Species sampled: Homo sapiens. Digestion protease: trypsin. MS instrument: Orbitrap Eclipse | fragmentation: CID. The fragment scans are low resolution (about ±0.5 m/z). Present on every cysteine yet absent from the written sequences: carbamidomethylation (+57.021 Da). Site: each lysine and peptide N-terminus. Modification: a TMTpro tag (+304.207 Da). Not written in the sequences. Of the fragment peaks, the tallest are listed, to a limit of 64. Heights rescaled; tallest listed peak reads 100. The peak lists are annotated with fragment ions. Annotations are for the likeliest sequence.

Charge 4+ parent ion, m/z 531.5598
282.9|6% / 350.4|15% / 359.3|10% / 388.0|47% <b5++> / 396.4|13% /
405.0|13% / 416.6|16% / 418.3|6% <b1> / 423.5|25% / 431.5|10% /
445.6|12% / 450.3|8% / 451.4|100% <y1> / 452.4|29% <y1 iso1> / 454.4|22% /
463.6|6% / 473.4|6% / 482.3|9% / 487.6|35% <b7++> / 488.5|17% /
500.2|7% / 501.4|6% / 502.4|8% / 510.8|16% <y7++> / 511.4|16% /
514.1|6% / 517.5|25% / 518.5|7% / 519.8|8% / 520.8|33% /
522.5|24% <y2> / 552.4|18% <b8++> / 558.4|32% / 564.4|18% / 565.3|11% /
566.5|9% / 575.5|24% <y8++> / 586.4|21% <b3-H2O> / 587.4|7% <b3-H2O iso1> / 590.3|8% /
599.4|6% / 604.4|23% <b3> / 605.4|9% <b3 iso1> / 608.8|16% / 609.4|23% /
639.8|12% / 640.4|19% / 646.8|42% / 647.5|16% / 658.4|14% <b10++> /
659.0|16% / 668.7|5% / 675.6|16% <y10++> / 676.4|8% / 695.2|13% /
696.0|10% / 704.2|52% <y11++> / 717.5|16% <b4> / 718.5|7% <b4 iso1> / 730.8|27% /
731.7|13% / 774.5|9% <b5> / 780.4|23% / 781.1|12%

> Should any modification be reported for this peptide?
No, there is none to report.

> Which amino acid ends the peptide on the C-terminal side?
Lysine, symbol K.

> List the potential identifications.
LVSIGAEEIVDGNAK
How sure: very high, 99%